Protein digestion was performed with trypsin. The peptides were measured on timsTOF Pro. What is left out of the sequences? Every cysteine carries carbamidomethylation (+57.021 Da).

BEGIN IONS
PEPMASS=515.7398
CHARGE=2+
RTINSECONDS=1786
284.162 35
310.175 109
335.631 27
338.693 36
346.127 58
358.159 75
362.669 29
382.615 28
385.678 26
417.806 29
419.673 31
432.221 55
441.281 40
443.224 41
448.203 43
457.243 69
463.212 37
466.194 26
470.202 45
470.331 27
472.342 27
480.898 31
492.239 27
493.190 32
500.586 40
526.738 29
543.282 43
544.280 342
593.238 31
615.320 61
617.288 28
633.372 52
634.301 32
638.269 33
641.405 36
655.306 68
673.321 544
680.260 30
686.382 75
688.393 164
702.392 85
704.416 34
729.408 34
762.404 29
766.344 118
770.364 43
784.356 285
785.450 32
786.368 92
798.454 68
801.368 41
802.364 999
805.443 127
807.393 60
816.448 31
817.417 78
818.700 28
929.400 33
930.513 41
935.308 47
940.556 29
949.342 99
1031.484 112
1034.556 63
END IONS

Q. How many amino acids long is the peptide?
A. Peptide length = 8 residues.

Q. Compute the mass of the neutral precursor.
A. 1029.465 Da. Working: subtract the proton mass 1.00728 from the m/z, then multiply by 2.

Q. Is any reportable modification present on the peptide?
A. No.

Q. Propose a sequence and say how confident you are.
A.
- DLEESFYK 0.99

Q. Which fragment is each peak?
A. 310.18 is y2, 457.24 is y3, 544.28 is y4, 673.32 is y5, 802.36 is y6, 358.16 is b3, 655.31 is y5-18, 784.36 is y6-18, 346.13 is int(EES), 493.19 is int(EESF)

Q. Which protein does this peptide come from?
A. Phosphomannomutase (SAMN05444388_10393, A0A1M5KJH4), residues 37 to 44.

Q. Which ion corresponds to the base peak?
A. The ion at m/z 802.364 is y6, corresponding to the last 6 residues (EESFYK), charge 1+.

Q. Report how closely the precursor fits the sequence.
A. Compared with the calculated m/z (515.7400), the error amounts to -0.4 ppm.